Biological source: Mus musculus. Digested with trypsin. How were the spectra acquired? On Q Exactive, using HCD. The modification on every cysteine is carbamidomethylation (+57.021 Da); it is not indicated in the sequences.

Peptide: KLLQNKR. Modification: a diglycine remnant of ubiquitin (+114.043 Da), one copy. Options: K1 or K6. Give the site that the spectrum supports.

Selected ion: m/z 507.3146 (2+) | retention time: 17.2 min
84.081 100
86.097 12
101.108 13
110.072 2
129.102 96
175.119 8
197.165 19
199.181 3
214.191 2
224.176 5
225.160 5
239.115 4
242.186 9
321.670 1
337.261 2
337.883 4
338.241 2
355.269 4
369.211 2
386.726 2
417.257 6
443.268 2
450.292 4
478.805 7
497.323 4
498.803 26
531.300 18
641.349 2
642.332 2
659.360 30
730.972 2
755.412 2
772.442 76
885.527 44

Ion evidence (y_4+ at 659.360, y_5+ at 772.442 and y_6+ at 885.527) fits K6, not K1. The peptide is KLLQNK[GG]R; the site is K6.

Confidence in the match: 0.99
Ion assignments: {"84.08": "K-NH3 immonium", "86.10": "L/I immonium", "101.11": "a_1+", "175.12": "y_1+", "214.19": "a_2+", "224.18": "b_2-H2O+", "225.16": "b_2-NH3+", "242.19": "b_2+", "321.67": "y_4-NH3++", "337.26": "b_3-H2O+", "338.24": "b_3-NH3+", "355.27": "b_3+", "386.73": "y_5++", "417.26": "y_2+", "443.27": "y_6++", "498.80": "precursor-NH3++", "531.30": "y_3+", "641.35": "y_4-H2O+", "642.33": "y_4-NH3+", "659.36": "y_4+", "755.41": "y_5-NH3+", "772.44": "y_5+", "885.53": "y_6+"}